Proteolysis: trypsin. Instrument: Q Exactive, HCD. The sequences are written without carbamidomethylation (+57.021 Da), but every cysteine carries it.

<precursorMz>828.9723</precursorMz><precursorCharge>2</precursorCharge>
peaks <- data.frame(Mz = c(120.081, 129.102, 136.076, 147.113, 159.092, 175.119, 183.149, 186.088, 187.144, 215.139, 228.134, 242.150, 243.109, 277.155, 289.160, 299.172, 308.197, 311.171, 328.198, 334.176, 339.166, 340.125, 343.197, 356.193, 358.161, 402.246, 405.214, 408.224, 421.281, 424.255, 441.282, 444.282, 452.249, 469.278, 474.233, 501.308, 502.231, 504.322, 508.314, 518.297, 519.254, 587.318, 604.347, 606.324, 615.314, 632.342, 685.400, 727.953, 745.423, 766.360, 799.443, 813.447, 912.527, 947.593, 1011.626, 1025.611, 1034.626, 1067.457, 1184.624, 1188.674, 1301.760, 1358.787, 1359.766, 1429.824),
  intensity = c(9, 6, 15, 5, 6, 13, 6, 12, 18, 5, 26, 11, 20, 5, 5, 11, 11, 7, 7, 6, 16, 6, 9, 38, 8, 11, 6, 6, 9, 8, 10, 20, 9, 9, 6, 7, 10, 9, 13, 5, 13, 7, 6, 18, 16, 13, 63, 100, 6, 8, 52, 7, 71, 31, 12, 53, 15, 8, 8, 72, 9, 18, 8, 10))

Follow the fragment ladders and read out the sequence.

Converting the precursor at m/z 828.9723 (2+) to neutral mass gives 1655.930 Da.

Reading the y ions from the C-terminus, with water plus a proton (19.018) as the start:
y1 175.119: +156.101 = R
y2 289.160: +114.041 = N
y3 402.246: +113.086 = L/I
y? 685.400: +283.154 = a gap that this step does not resolve
y? 799.443: +114.043 = N
y? 912.527: +113.084 = L/I
y? 1025.611: +113.084 = L/I
y? 1188.674: +163.063 = Y
y? 1301.760: +113.086 = L/I
y? 1358.787: +57.027 = G
y? 1429.824: +71.037 = A
MH+ exceeds the last y ion by 227.11, corresponding to a gap consistent with L/I + N, or Q + V

Series: b; read from: N-terminus; start: a proton (1.007):
b2 228.134: +227.127 = a gap consistent with A + R, or L/I + N, or Q + V
b3 299.172: +71.038 = A
b4 356.193: +57.021 = G
b5 469.278: +113.085 = L/I
b6 632.342: +163.064 = Y
b7 745.423: +113.081 = L/I

These steps get as far as <227.127>AGLYLLN<283.154>LNR, leaving the gaps open. Each L may be isoleucine.

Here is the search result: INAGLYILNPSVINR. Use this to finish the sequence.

Gap 227.127 -> IN (227.127)
Gap 283.154 -> PSV (283.153)
The whole peptide comes to 1655.936 Da, against 1655.930 measured.

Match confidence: 98%
Ion assignments: y10 at 1188.674 | y8 at 912.527 | y6 at 685.400 | y9 at 1025.611 | y7 at 799.443 | b4 at 356.193 | b2 at 228.134 | internal NAG at 243.109 | y12 at 1358.787 | b4-NH3 at 339.166 | b6-NH3 at 615.314 | Y immonium at 136.076 | y1 at 175.119 | b6 at 632.342 | internal NA at 186.088 | internal AGL at 242.150 | y3 at 402.246 | b3 at 299.172 | y13 at 1429.824 | a5 at 441.282 | b5 at 469.278 | y11 at 1301.760 | b5-NH3 at 452.249 | a4 at 328.198 | internal AGLY at 405.214 | internal GLY at 334.176 | b7 at 745.423 | a6 at 604.347 | y2 at 289.160 | internal LY at 277.155